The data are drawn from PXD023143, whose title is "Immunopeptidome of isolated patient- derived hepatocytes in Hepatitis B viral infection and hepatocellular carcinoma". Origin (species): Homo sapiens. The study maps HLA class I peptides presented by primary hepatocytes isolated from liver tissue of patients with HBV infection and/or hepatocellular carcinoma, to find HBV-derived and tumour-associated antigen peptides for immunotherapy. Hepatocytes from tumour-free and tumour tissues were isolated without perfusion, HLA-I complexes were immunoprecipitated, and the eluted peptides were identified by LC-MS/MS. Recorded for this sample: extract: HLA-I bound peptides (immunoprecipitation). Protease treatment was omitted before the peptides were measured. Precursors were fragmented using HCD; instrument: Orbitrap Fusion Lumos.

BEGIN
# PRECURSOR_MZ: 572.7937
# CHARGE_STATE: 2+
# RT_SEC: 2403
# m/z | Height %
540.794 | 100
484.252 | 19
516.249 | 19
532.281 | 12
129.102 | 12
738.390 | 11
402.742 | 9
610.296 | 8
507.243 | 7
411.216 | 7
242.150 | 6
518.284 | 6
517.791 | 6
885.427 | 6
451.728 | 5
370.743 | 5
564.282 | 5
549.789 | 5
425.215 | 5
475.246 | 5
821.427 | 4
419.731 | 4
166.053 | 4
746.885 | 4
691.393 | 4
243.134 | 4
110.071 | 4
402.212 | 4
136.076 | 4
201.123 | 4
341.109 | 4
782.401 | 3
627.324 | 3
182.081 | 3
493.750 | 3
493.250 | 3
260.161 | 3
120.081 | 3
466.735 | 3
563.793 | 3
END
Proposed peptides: {"(pyro)-QNDLRKM(ox)QL": "confident"}
Modified residues: cyclisation to pyroglutamate on the N-terminus and oxidation on M7
Precursor error: +1.9 ppm
Share of listed intensity explained: 54%
Bond coverage: 6 of 8
Protein's organism: Homo sapiens
Order not shown by the fragments: Q1-D3
What each peak is: 242.150 = y2-H2O | 243.134 = y2-NH3 | 260.161 = y2 | 341.109 = b3 | 370.743 = y6-CH4SO²⁺ | 402.742 = y6²⁺ | 507.243 = b8²⁺ | 540.794 = precursor-CH4SO²⁺ | 563.793 = precursor-H2O²⁺ | 564.282 = precursor-NH3²⁺ | 610.296 = b5 | 691.393 = y5 | 738.390 = b6 | 821.427 = b7-CH4SO | 885.427 = b7